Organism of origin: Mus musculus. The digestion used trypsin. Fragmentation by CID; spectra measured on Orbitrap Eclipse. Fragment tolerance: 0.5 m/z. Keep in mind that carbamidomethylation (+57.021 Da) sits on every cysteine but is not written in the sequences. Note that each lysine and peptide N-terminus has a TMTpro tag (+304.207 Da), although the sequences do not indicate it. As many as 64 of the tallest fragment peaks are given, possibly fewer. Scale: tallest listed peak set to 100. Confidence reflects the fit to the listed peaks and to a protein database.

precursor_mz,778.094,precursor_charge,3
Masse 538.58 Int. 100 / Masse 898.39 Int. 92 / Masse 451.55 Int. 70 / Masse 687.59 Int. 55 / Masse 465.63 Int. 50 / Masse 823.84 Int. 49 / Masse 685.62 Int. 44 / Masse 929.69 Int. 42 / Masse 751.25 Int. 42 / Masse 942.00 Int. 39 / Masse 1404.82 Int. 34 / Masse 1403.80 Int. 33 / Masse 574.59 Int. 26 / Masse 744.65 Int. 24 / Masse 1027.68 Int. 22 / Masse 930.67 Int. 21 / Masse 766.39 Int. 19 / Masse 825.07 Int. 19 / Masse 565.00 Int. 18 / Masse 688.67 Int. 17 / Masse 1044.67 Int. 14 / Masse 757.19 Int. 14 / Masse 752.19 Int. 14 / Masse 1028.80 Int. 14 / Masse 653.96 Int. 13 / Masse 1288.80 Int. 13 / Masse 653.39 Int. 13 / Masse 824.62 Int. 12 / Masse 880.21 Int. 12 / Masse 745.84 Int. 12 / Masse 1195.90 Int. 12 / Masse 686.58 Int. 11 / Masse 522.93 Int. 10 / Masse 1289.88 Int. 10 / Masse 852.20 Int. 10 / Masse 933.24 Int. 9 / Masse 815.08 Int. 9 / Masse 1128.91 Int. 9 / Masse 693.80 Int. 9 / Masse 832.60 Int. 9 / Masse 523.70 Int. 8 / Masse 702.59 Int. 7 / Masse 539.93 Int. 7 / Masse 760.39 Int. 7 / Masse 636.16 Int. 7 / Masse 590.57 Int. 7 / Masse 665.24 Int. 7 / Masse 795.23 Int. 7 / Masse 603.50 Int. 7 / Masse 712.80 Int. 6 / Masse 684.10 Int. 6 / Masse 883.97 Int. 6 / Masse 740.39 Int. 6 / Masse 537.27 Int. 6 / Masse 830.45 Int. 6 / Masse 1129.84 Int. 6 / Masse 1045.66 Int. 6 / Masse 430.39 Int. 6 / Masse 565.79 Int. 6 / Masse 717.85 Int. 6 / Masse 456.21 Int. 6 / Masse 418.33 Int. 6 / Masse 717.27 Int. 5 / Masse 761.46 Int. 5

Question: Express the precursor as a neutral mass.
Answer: With 1.00728 as the proton mass, (m/z − 1.00728) × 3 = 2331.260 Da.

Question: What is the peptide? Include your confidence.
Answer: IGVIGPWTCDPFFSK (firm, 99%)

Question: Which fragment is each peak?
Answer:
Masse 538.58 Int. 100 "y2+" / Masse 898.39 Int. 92 "b13++" / Masse 451.55 Int. 70 "y1+" / Masse 687.59 Int. 55 "b4+" / Masse 465.63 Int. 50 "y5++" / Masse 823.84 Int. 49 "y11++" / Masse 685.62 Int. 44 "y3+" / Masse 929.69 Int. 42 "y5+" / Masse 751.25 Int. 42 "b11++" / Masse 942.00 Int. 39 "unknown" / Masse 1404.82 Int. 34 "b10+ M+1" / Masse 1403.80 Int. 33 "b10+" / Masse 574.59 Int. 26 "b3+" / Masse 744.65 Int. 24 "b5+" / Masse 1027.68 Int. 22 "b7+ or y6-NH3+" / Masse 930.67 Int. 21 "y5+ M+1" / Masse 766.39 Int. 19 "unknown" / Masse 825.07 Int. 19 "unknown" / Masse 565.00 Int. 18 "b8++" / Masse 688.67 Int. 17 "b4+ M+1" / Masse 1044.67 Int. 14 "y6+" / Masse 757.19 Int. 14 "unknown" / Masse 752.19 Int. 14 "unknown" / Masse 1028.80 Int. 14 "unknown" / Masse 653.96 Int. 13 "unknown" / Masse 1288.80 Int. 13 "b9+" / Masse 653.39 Int. 13 "y8++" / Masse 824.62 Int. 12 "unknown" / Masse 880.21 Int. 12 "y12++" / Masse 745.84 Int. 12 "b5+ M+1" / Masse 1195.90 Int. 12 "unknown" / Masse 686.58 Int. 11 "y3+ M+1" / Masse 522.93 Int. 10 "y6++" / Masse 1289.88 Int. 10 "b9+ M+1" / Masse 852.20 Int. 10 "unknown" / Masse 933.24 Int. 9 "unknown" / Masse 815.08 Int. 9 "unknown" / Masse 1128.91 Int. 9 "b8+" / Masse 693.80 Int. 9 "unknown" / Masse 832.60 Int. 9 "y4+" / Masse 523.70 Int. 8 "unknown" / Masse 702.59 Int. 7 "b10++" / Masse 539.93 Int. 7 "unknown" / Masse 760.39 Int. 7 "unknown" / Masse 636.16 Int. 7 "b9-H2O++" / Masse 590.57 Int. 7 "unknown" / Masse 665.24 Int. 7 "unknown" / Masse 795.23 Int. 7 "y10++" / Masse 603.50 Int. 7 "unknown" / Masse 712.80 Int. 6 "unknown" / Masse 684.10 Int. 6 "unknown" / Masse 883.97 Int. 6 "unknown" / Masse 740.39 Int. 6 "unknown" / Masse 537.27 Int. 6 "unknown" / Masse 830.45 Int. 6 "unknown" / Masse 1129.84 Int. 6 "b8+ M+1" / Masse 1045.66 Int. 6 "y6+ M+1" / Masse 430.39 Int. 6 "unknown" / Masse 565.79 Int. 6 "unknown" / Masse 717.85 Int. 6 "unknown" / Masse 456.21 Int. 6 "unknown" / Masse 418.33 Int. 6 "b1+" / Masse 717.27 Int. 5 "unknown" / Masse 761.46 Int. 5 "unknown"

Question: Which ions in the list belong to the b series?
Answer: b1, b3, b4, b5, b8, b9, b10, b11 and b13.

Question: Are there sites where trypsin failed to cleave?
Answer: There are none.

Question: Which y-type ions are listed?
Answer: y1, y2, y3, y4, y5, y6, y8, y10, y11 and y12.